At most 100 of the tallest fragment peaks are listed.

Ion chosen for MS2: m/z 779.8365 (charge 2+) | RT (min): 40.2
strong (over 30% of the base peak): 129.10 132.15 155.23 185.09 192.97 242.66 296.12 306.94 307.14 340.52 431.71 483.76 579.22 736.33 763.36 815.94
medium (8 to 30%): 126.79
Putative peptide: SPEESHEAWAQC[+57.0215]K (very likely)
Chemical formula: C65H95N19O24S | Calculated monoisotopic mass: 1557.6518 Da | Share of listed intensity explained: 43% | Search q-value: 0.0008 | Protein: GTPase ERas (Eras, Q7TN89) | Residues: 21-33 | Measured neutral mass: 1557.658 Da | Order not shown by the fragments: E3-E7, A8-Q11, C12-K13
Peak labels: 307.14 -> y(2) | 763.36 -> y(6) | 736.33 -> y(12)²⁺ | 185.09 -> b(2) | 129.10 -> y(1)-H2O | 296.12 -> b(3)-H2O

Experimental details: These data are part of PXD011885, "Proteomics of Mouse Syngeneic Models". Derived from Mus musculus. Lysis in 100 mM sodium carbonate; 20,000 g pellet as membrane fraction solubilised in RIPA; FASP digestion with trypsin/LysC; nano-LC C18 EASY-Spray column on Q Exactive, label-free (LFQ). Experimental condition: strain: F9; tumor type: teratocarcinoma; extract: membrane-enriched fraction. enzyme=trypsin. Note that the data were acquired on Q Exactive with HCD fragmentation.